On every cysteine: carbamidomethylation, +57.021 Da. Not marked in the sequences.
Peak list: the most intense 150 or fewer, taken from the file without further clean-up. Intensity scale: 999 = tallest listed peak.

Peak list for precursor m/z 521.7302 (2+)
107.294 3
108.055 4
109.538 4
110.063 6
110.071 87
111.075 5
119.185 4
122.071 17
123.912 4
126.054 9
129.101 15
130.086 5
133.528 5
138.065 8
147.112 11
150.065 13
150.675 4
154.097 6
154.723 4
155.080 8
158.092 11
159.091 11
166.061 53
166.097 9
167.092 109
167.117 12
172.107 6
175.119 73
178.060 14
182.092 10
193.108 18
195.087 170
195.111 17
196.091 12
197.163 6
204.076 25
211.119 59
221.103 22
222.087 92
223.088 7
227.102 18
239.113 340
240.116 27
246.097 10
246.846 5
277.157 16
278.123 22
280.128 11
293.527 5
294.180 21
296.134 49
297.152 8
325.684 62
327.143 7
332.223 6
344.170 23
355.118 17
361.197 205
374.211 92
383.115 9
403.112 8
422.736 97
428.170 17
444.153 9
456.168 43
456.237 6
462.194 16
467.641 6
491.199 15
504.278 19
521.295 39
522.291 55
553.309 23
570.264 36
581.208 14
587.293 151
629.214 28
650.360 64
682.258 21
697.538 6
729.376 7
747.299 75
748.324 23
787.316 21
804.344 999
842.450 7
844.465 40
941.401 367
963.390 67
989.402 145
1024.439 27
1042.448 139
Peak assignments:
ion	m/z
y1+	175.12
y2+	361.20
y4+	587.29
y6+	804.34
y7+	941.40
b2+	239.11
b3+	296.13
b4+	456.17
b6+	682.26
y1-NH3+	158.09
y2-NH3+	344.17
y4-NH3+	570.26
y6-NH3+	787.32
b2-H2O+	221.10
b3-H2O+	278.12
a2+	211.12
a4+	428.17
precursor+	1042.45
int. HG-CO	167.09
int. HG	195.09
int. PE	227.10
int. HGC	355.12
int. GCPE	444.15
immonium H	110.07
immonium W	159.09
immonium H isotope	111.08
int. HG isotope	196.09
b2+ isotope	240.12
Leading candidate: THGCPEWR
Probability correct: 99%
Other contenders: none
PTMs: only the fixed ones; Molecular formula: C44H63N15O13S; Precursor error: +0.8 ppm; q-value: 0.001; Precursor neutral mass: 1041.446 Da; Order taken from the database: P5-E6

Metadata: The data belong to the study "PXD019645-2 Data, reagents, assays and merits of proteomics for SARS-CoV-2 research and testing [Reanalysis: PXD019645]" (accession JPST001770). The digesting enzyme was trypsin. The experiment used Orbitrap Fusion Lumos as its mass spectrometer.